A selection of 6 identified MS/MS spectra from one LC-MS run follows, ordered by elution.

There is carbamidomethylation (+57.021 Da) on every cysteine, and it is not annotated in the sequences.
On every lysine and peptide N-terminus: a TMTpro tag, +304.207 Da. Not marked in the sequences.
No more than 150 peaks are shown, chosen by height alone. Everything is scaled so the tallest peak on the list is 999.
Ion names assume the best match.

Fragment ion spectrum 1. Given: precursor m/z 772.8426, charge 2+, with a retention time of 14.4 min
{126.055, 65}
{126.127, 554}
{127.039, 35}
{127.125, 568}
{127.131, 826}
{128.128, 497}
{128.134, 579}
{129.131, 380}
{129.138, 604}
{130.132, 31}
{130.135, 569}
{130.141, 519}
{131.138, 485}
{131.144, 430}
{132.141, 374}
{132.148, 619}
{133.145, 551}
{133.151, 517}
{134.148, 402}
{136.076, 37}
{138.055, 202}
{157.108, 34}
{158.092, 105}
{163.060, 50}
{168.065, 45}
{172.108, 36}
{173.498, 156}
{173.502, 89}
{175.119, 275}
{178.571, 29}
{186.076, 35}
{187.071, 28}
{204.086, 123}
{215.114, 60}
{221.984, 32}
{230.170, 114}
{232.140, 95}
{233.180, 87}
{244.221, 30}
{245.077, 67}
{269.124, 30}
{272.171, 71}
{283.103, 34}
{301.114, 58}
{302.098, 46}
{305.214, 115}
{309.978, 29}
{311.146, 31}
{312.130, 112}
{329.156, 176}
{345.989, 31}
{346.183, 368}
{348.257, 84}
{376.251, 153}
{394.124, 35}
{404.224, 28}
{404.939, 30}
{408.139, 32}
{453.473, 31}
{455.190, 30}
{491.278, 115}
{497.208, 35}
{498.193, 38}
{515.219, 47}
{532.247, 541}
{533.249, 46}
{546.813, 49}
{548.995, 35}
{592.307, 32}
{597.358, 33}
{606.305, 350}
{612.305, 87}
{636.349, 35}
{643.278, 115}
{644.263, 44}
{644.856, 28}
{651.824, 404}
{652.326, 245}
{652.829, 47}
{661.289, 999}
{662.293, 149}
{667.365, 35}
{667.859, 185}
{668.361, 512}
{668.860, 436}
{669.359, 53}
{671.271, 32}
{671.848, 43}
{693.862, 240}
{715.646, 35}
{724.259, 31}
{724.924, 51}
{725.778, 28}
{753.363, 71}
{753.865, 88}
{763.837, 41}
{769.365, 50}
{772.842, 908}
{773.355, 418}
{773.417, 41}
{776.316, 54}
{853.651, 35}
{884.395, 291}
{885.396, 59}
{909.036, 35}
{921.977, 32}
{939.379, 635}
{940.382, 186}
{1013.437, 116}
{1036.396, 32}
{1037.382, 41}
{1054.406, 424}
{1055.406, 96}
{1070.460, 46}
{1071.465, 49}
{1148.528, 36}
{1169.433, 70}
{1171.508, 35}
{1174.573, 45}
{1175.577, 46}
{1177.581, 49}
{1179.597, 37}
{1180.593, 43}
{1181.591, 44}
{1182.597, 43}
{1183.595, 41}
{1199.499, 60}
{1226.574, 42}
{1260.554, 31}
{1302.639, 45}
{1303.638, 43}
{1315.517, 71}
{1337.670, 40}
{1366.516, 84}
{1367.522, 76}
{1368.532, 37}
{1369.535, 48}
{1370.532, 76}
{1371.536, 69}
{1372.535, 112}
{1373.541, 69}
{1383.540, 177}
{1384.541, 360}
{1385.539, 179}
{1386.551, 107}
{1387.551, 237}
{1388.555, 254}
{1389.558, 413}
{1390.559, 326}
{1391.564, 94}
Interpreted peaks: 175.119 y1 +R, 232.140 y2 +G, 346.183 y3 +N, 532.247 y5 +GE, 661.289 y6 +E, 776.316 y7 +D, 939.379 y8 +Y, 1054.406 y9 +D, 1169.433 y10 +D, 376.251 b1 +A, 491.278 b2 +D, 606.305 b3 +D, 769.365 b4 +Y, 884.395 b5 +D, 1013.437 b6 +E, 1070.460 b7 +G, 1199.499 b8 +E, 157.108 y1-18, 158.092 y1-17, 215.114 y2-17, 329.156 y3-17, 515.219 y5-17, 643.278 y6-18, 644.263 y6-17, 1036.396 y9-18, 1037.382 y9-17, 348.257 a1, 1171.508 a8, 763.837 prec-18^2, 772.842 prec^2, 187.071 internal-EG, 245.077 internal-DE, 283.103 internal-GEN-18, 301.114 internal-GEN, 302.098 internal-DEG, 394.124 internal-DDY, 408.139 internal-YDE, 136.076 immonium Y, 305.214 cleaved tag, 126.127 reporter, 127.125 reporter, 127.131 reporter, 128.128 reporter, 128.134 reporter, 129.131 reporter, 129.138 reporter, 130.132 reporter, 130.135 reporter, 130.141 reporter, 131.138 reporter, 131.144 reporter, 132.141 reporter, 132.148 reporter, 133.145 reporter, 133.151 reporter, 134.148 reporter, 533.249 y5 iso1, 662.293 y6 iso1, 885.396 b5 iso1, 940.382 y8 iso1, 1055.406 y9 iso1, 1071.465 b7 iso1
Assignment: ADDYDEGENGR (firm)
Backbone bonds with an ion: 10 of 10
Source protein: Protocadherin-19 (Pcdh19, A0A0G2K8I5)
Residues: 592-602
Taxon: Rattus norvegicus
Neutral mass: 1543.671 Da
Residues whose order the peaks leave open: none

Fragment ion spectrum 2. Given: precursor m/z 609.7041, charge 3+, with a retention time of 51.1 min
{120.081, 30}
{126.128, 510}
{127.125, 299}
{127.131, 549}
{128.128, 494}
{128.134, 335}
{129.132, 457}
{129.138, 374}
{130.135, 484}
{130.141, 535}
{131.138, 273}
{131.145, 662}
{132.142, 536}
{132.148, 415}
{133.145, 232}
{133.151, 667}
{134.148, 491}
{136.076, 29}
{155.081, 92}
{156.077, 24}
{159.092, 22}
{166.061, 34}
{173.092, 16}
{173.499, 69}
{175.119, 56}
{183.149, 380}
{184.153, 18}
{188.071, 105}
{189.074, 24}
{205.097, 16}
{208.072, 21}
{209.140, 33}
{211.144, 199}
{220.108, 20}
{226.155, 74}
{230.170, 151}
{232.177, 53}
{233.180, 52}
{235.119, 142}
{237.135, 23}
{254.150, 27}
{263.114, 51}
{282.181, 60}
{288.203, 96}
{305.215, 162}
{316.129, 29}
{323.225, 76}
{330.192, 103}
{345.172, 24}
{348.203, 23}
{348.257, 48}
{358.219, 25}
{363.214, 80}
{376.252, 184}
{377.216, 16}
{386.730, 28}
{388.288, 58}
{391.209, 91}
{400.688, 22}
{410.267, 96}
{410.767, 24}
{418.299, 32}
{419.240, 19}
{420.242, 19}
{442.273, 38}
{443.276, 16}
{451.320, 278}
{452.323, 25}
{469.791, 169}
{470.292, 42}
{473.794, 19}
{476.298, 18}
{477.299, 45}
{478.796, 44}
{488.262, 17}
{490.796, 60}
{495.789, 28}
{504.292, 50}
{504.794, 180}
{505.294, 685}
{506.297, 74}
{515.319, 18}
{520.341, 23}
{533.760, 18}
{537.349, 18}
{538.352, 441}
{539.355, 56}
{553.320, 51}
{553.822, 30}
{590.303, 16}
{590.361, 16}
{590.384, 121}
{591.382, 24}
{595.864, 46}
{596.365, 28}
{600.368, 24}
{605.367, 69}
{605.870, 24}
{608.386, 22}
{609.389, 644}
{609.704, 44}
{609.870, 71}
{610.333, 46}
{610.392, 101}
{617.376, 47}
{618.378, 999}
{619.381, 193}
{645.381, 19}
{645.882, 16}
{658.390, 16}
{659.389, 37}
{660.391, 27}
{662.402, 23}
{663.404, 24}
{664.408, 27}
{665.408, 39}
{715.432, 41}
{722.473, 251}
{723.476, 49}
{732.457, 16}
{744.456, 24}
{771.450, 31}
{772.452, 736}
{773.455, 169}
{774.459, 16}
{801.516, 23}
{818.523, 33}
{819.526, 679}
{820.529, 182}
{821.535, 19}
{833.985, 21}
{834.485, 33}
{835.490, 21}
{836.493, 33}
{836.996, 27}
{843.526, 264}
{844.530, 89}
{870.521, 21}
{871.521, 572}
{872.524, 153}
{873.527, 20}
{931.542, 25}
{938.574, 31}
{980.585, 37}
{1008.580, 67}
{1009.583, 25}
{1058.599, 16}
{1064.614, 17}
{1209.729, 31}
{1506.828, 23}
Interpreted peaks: 451.320 y1 +K, 538.352 y2 +S, 722.473 y4 +LA, 819.526 y5 +P, 410.267 y5^2, 478.796 y6^2 +H, 1209.729 y9 +PGV, 605.367 y9^2, 376.252 b1 +A, 505.294 b2 +E, 618.378 b3 +L, 715.432 b4 +P, 772.452 b5 +G, 871.521 b6 +V, 1008.580 b7 +H, 504.794 b7^2, 553.320 b8^2 +P, 645.381 b10^2 +LA, 520.341 y2-18, 591.382 y3-18, 801.516 y5-18, 938.574 y6-18, 469.791 y6-18^2, 600.368 b3-18, 495.789 b7-18^2, 348.257 a1, 477.299 a2, 590.384 a3, 744.456 a5, 843.526 a6, 980.585 a7, 609.704 prec^3, 155.081 internal-PG, 183.149 internal-LP-28, 209.140 internal-VH-28, 211.144 internal-LP, 235.119 internal-HP, 237.135 internal-VH, 254.150 internal-PGV, 282.181 internal-PLA, 348.203 internal-HPL, 391.209 internal-PGVH, 419.240 internal-HPLA, 488.262 internal-PGVHP, 305.215 cleaved tag, 126.128 reporter, 127.125 reporter, 127.131 reporter, 128.128 reporter, 128.134 reporter, 129.132 reporter, 129.138 reporter, 130.135 reporter, 130.141 reporter, 131.138 reporter, 131.145 reporter, 132.142 reporter, 132.148 reporter, 133.145 reporter, 133.151 reporter, 134.148 reporter, 184.153 internal-LP-28 iso1, 410.767 y5^2 iso1, 452.323 y1 iso1, 470.292 y6-18^2 iso1, 506.297 b2 iso1, 539.355 y2 iso1, 553.822 b8^2 iso1, 605.870 y9^2 iso1, 619.381 b3 iso1, 645.882 b10^2 iso1, 723.476 y4 iso1, 773.455 b5 iso1, 774.459 b5 iso2, 820.529 y5 iso1, 821.535 y5 iso2, 844.530 a6 iso1, 872.524 b6 iso1, 873.527 b6 iso2, 1009.583 b7 iso1
Assignment: AELPGVHPLASK (firm)
Backbone bonds with an ion: 10 of 11
Source protein: Uridine 5'-monophosphate synthase (Umps, A0ABK0M2N2)
Residues: 231-242
Taxon: Rattus norvegicus
Neutral mass: 1826.090 Da
Residues whose order the peaks leave open: L9-A10

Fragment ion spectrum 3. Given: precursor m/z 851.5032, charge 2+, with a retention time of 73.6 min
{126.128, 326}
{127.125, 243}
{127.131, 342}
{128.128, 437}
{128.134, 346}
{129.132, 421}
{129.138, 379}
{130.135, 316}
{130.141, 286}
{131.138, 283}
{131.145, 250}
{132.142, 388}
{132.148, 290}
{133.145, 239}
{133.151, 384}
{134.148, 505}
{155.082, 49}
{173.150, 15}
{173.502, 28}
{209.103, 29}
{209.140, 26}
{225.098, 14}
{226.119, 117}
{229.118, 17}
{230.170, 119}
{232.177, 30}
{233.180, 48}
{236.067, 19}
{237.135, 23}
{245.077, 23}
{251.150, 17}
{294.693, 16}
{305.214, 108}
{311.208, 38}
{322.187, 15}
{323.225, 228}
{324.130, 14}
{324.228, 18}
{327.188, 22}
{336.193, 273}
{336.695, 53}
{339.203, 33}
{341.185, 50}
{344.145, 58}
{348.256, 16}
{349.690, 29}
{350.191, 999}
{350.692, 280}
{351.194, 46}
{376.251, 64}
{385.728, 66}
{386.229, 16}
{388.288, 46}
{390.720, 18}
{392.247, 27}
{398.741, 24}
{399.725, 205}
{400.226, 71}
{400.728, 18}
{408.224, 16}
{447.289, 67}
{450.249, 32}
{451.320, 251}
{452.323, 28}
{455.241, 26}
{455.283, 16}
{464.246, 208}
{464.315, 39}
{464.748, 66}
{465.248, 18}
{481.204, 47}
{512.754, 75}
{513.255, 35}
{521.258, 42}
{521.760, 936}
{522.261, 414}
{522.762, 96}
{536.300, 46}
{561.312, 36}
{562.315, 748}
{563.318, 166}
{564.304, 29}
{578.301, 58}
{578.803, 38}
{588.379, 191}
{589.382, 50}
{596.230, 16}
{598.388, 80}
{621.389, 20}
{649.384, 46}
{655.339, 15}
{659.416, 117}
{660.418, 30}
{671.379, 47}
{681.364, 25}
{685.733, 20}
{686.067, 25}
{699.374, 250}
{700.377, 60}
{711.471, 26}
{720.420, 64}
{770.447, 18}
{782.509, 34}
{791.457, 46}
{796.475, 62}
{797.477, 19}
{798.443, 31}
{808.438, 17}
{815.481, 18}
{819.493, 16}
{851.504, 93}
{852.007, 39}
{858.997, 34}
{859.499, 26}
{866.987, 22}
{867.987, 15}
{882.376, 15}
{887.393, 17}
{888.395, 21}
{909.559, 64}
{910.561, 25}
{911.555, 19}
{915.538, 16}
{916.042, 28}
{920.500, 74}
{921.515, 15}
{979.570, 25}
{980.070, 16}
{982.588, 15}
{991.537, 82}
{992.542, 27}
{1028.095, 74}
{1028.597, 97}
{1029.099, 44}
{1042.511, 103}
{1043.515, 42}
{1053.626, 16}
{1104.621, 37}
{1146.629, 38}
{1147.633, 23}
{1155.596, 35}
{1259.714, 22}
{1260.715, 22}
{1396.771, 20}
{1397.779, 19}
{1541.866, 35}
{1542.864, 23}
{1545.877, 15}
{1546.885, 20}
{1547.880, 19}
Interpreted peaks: 451.320 y1 +K, 598.388 y2 +F, 711.471 y3 +I, 782.509 y4 +A, 982.588 y6 +AE, 1053.626 y7 +A, 392.247 b1 +S, 536.300 b3 +GS, 649.384 b4 +L, 720.420 b5 +A, 791.457 b6 +A, 920.500 b7 +E, 991.537 b8 +A, 1104.621 b9 +I, 621.389 a4, 851.504 prec^2, 305.214 cleaved tag, 126.128 reporter, 127.125 reporter, 127.131 reporter, 128.128 reporter, 128.134 reporter, 129.132 reporter, 129.138 reporter, 130.135 reporter, 130.141 reporter, 131.138 reporter, 131.145 reporter, 132.142 reporter, 132.148 reporter, 133.145 reporter, 133.151 reporter, 134.148 reporter, 452.323 y1 iso1, 852.007 prec^2 iso1, 992.542 b8 iso1
Assignment: SGSLAAEAIFK (good)
Backbone bonds with an ion: 9 of 10
Source protein: Electron transfer flavoprotein-ubiquinone oxidoreductase, mitochondrial (Etfdh, Q6UPE1)
Residues: 405-415
Taxon: Rattus norvegicus
Neutral mass: 1700.992 Da
Residues whose order the peaks leave open: G2-S3

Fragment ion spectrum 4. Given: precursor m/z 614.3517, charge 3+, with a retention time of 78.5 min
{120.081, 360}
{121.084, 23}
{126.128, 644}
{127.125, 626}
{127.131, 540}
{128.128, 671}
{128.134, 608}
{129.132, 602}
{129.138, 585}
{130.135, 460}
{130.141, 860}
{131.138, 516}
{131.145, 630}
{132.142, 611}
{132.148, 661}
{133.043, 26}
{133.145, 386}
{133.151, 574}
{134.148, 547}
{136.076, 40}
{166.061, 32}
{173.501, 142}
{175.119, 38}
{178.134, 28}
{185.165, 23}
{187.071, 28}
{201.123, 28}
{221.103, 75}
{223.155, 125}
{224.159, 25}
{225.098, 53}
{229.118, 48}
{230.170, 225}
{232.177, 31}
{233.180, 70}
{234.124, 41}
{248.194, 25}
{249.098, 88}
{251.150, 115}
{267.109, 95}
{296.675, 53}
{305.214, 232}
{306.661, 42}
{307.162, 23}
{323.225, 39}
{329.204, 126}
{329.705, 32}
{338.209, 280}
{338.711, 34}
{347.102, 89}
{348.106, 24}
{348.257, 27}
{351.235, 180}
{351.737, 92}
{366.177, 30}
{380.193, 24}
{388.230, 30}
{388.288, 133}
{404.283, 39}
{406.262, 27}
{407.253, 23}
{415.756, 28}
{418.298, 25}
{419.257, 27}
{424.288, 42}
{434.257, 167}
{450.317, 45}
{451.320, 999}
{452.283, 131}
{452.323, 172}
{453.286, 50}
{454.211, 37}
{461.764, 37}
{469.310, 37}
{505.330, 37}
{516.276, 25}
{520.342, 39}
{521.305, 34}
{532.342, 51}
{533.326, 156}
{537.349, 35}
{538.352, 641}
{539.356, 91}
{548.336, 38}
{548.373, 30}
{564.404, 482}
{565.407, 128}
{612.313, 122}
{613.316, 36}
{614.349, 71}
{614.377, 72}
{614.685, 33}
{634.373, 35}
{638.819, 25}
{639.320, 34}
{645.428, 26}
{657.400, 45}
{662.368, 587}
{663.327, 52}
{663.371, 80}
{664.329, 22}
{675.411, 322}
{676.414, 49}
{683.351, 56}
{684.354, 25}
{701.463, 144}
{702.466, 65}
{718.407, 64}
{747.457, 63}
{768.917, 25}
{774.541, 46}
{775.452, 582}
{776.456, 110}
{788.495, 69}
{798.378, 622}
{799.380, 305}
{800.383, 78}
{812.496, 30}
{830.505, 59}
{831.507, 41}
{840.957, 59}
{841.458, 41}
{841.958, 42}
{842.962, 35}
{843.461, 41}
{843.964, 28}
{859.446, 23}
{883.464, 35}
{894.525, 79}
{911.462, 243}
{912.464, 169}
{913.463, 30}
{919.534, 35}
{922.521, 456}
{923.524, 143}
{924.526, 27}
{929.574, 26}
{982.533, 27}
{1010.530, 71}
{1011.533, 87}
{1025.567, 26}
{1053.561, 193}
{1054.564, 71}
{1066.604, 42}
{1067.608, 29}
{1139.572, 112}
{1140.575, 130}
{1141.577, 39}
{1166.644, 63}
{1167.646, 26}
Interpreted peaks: 451.320 y1 +K, 538.352 y2 +S, 675.411 y3 +H, 338.209 y3^2, 788.495 y4 +L, 919.534 y5 +M, 1066.604 y6 +F, 434.257 b1 +E, 533.326 b2 +V, 662.368 b3 +E, 775.452 b4 +L, 922.521 b5 +F, 1053.561 b6 +M, 1166.644 b7 +L, 520.342 y2-18, 657.400 y3-18, 329.204 y3-18^2, 406.262 a1, 505.330 a2, 634.373 a3, 747.457 a4, 894.525 a5, 1025.567 a6, 201.123 internal-VE-28, 223.155 internal-LH-28, 225.098 internal-HS, 229.118 internal-VE, 251.150 internal-LH, 120.081 immonium F, 305.214 cleaved tag, 126.128 reporter, 127.125 reporter, 127.131 reporter, 128.128 reporter, 128.134 reporter, 129.132 reporter, 129.138 reporter, 130.135 reporter, 130.141 reporter, 131.138 reporter, 131.145 reporter, 132.142 reporter, 132.148 reporter, 133.145 reporter, 133.151 reporter, 134.148 reporter, 121.084 immonium F iso1, 224.159 internal-LH-28 iso1, 329.705 y3-18^2 iso1, 338.711 y3^2 iso1, 452.323 y1 iso1, 539.356 y2 iso1, 663.371 b3 iso1, 676.414 y3 iso1, 776.456 b4 iso1, 923.524 b5 iso1, 924.526 b5 iso2, 1054.564 b6 iso1, 1067.608 y6 iso1, 1167.646 b7 iso1
Assignment: EVELFMLHSK (firm)
Backbone bonds with an ion: 9 of 9
Source protein: Apoptosis-inducing factor 3 (Aifm3, D3ZF03)
Residues: 583-592
Taxon: Rattus norvegicus
Neutral mass: 1840.033 Da
Residues whose order the peaks leave open: none
Apparently also in the isolation window: FCADLVEHLK (3+), giving 564.404 y2, 612.313 b2, 683.351 b3, 701.463 y3, 798.378 b4, 830.505 y4, 911.462 b5, 929.574 y5, 1010.530 b6, 1139.572 b7

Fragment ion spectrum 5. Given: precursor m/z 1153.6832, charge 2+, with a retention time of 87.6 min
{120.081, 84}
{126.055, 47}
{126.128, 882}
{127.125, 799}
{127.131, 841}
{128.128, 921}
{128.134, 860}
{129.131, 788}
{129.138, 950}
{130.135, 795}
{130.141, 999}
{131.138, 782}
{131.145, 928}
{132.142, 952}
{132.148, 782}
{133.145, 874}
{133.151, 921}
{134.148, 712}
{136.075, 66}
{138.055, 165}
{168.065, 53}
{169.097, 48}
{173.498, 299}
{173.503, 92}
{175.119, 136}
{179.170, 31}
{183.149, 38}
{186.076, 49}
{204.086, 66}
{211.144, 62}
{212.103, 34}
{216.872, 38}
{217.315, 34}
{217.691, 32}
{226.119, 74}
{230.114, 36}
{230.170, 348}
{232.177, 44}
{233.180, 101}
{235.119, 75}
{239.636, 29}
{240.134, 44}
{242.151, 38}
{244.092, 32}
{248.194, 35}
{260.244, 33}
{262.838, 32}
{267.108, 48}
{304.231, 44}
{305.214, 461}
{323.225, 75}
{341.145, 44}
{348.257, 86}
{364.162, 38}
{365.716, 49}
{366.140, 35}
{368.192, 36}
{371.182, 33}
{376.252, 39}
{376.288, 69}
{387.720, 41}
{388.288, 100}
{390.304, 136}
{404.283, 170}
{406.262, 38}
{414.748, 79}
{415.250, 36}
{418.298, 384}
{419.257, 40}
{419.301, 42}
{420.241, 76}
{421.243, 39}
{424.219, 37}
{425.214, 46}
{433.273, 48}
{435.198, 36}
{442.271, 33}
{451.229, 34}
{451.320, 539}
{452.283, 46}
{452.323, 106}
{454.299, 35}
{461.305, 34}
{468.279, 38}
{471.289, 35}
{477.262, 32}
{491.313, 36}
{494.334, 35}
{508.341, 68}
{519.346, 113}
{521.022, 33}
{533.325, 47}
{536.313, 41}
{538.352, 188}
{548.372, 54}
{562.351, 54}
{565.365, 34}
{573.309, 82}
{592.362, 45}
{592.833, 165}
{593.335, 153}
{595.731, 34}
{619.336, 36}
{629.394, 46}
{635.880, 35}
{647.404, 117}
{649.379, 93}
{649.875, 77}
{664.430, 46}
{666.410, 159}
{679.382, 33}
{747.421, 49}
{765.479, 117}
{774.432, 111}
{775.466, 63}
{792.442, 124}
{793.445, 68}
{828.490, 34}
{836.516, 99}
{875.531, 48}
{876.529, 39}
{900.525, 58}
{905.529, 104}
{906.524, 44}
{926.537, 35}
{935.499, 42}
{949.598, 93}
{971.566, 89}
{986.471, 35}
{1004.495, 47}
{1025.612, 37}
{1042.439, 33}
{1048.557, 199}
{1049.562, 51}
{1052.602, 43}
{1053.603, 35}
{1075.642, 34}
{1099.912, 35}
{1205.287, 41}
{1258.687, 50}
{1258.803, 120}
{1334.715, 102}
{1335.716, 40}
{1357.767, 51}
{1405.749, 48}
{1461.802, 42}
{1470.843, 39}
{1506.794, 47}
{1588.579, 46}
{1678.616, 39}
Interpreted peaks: 451.320 y1 +K, 538.352 y2 +S, 666.410 y3 +Q, 765.479 y4 +V, 836.516 y5 +A, 949.598 y6 +L, 1258.803 y9 +PLV, 418.298 b1 +I, 519.346 b2 +T, 647.404 b3 +Q, 775.466 b4 +Q, 1048.557 b7 +GTD, 1258.687 b9 +PL, 1357.767 b10 +V, 1470.843 b11 +L, 649.379 y3-17, 629.394 b3-18, 390.304 a1, 494.334 internal-PLVLA, 305.214 cleaved tag, 126.128 reporter, 127.125 reporter, 127.131 reporter, 128.128 reporter, 128.134 reporter, 129.131 reporter, 129.138 reporter, 130.135 reporter, 130.141 reporter, 131.138 reporter, 131.145 reporter, 132.142 reporter, 132.148 reporter, 133.145 reporter, 133.151 reporter, 134.148 reporter, 419.301 b1 iso1, 452.323 y1 iso1, 1049.562 b7 iso1
Assignment: ITQQGTDPLVLAVQSK (firm)
Backbone bonds with an ion: 12 of 15
Neutral mass: 2305.352 Da
Residues whose order the peaks leave open: G5-D7, P8-L9

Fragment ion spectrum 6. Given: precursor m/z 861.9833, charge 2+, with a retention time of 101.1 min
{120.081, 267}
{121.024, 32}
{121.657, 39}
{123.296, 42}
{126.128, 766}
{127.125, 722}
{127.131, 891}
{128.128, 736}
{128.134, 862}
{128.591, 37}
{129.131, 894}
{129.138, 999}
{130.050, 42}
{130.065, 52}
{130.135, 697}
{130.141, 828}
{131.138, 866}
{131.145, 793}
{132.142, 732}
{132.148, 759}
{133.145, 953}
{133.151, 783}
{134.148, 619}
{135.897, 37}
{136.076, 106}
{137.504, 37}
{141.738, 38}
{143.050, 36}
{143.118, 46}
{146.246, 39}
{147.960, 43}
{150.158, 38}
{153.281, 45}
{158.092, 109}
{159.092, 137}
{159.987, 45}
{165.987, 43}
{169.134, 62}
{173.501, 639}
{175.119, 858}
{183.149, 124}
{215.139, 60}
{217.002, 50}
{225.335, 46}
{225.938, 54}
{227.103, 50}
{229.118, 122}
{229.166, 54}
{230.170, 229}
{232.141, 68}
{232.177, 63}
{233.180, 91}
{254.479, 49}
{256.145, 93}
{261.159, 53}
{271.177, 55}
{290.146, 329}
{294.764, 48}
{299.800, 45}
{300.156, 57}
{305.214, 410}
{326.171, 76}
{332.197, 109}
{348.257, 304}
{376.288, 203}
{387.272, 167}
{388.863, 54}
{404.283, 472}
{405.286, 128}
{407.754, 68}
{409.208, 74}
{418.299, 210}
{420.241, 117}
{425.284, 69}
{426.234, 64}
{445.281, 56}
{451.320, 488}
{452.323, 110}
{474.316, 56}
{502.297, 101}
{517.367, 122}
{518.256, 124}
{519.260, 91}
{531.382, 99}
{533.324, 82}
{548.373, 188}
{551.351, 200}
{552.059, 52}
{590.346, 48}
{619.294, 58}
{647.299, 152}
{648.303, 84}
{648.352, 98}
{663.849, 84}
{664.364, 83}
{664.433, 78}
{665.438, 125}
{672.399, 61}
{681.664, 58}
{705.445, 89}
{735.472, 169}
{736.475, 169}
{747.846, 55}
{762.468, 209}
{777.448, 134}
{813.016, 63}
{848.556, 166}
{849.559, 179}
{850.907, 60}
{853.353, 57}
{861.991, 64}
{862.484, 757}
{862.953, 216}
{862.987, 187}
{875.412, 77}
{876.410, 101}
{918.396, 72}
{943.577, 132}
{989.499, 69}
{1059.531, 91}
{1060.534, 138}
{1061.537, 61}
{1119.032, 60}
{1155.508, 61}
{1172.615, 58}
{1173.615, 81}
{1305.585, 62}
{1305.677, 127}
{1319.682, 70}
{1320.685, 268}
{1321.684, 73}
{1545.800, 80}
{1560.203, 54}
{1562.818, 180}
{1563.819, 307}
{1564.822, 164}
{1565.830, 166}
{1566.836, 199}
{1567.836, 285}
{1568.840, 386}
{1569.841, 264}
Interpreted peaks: 175.119 y1 +R, 290.146 y2 +D, 518.256 y4 +VE, 647.299 y5 +E, 875.412 y7 +VE, 1059.531 y9 +AL, 1172.615 y10 +L, 1319.682 y11 +F, 404.283 b1 +V, 551.351 b2 +F, 664.433 b3 +L, 735.472 b4 +A, 848.556 b5 +L, 158.092 y1-17, 376.288 a1, 332.197 internal-FLA, 445.281 internal-FLAL, 120.081 immonium F, 305.214 cleaved tag, 126.128 reporter, 127.125 reporter, 127.131 reporter, 128.128 reporter, 128.134 reporter, 129.131 reporter, 129.138 reporter, 130.135 reporter, 130.141 reporter, 131.138 reporter, 131.145 reporter, 132.142 reporter, 132.148 reporter, 133.145 reporter, 133.151 reporter, 134.148 reporter, 405.286 b1 iso1, 648.303 y5 iso1, 849.559 b5 iso1, 1173.615 y10 iso1
Assignment: VFLALVEEVEDR (firm)
Backbone bonds with an ion: 9 of 11
Source protein: Protein unc-45 homolog A (Unc45a, Q32PZ3)
Residues: 670-681
Taxon: Rattus norvegicus
Neutral mass: 1721.952 Da
Residues whose order the peaks leave open: V6-E7, V9-E10
Apparently also in the isolation window: DLMLWMEDVIR (2+), giving 387.272 y3, 502.297 y4, 533.324 b2, 664.364 b3, 777.448 b4, 1061.537 y8, 1305.677 y10

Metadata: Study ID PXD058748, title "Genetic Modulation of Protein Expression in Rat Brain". Sample from Rattus norvegicus. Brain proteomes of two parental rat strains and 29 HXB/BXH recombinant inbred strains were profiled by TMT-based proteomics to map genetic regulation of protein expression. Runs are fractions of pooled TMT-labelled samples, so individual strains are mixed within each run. Sample conditions: material: whole brain. The digest was prepared with trypsin. Fragment spectra were generated by HCD and measured on Orbitrap Fusion.